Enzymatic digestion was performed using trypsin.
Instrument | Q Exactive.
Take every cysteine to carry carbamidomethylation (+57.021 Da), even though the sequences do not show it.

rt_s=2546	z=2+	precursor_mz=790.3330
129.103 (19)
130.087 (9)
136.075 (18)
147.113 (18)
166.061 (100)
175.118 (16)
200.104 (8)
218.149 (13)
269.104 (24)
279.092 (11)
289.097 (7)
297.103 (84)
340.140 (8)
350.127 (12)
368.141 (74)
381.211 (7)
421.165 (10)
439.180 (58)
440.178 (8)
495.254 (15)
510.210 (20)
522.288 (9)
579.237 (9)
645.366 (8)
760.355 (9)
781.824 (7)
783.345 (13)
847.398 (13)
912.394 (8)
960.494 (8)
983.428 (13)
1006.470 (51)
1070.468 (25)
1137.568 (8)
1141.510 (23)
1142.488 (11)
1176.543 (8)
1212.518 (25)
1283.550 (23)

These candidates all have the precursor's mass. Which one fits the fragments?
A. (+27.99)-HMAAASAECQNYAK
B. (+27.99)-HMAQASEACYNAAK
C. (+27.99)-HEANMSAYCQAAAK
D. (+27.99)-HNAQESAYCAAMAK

Best fit: A
The matched b and y ions number 16 for A, 7 for B, 3 for C and 3 for D.

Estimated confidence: 90%
Peaks accounted for:
129.103 → y1-H2O
130.087 → y1-NH3
136.075 → immonium Y
147.113 → y1
166.061 → b1
218.149 → y2
269.104 → a2
279.092 → b2-H2O
289.097 → internal-CQ
297.103 → b2
340.140 → a3
350.127 → b3-H2O
368.141 → b3
381.211 → y3
421.165 → b4-H2O
439.180 → b4
495.254 → y4
510.210 → b5
579.237 → b6-H2O
781.824 → precursor-NH3²⁺
783.345 → y6
912.394 → y7
983.428 → y8
1070.468 → y9
1141.510 → y10
1212.518 → y11
1283.550 → y12